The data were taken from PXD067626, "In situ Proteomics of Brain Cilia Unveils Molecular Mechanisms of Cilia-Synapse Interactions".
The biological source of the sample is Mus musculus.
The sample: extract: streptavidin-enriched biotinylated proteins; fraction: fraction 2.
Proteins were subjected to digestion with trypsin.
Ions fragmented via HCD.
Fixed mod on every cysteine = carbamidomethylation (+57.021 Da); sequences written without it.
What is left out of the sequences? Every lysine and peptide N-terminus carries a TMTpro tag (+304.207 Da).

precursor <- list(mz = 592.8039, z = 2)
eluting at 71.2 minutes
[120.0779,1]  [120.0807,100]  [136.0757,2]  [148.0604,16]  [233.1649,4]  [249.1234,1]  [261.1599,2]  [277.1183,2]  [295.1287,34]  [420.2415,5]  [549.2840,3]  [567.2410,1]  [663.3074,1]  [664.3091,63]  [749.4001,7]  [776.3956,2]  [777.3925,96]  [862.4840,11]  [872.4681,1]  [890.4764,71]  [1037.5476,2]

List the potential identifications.
  DEDLLFE (confidence 0.99)

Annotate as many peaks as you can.
120.0807 -> imm. F, 148.0604 -> y1, 233.1649 -> LF-CO internal, 261.1599 -> LF internal, 277.1183 -> y2-H2O, 295.1287 -> y2, 420.2415 -> b1, 549.2840 -> b2, 664.3091 -> b3, 749.4001 -> a4, 777.3925 -> b4, 862.4840 -> a5, 872.4681 -> b5-H2O, 890.4764 -> b5, 1037.5476 -> b6

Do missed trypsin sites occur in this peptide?
No missed cleavages.

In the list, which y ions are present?
y1 and y2.

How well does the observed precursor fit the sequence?
Calculated m/z 592.8039 implies an error of -0.1 ppm.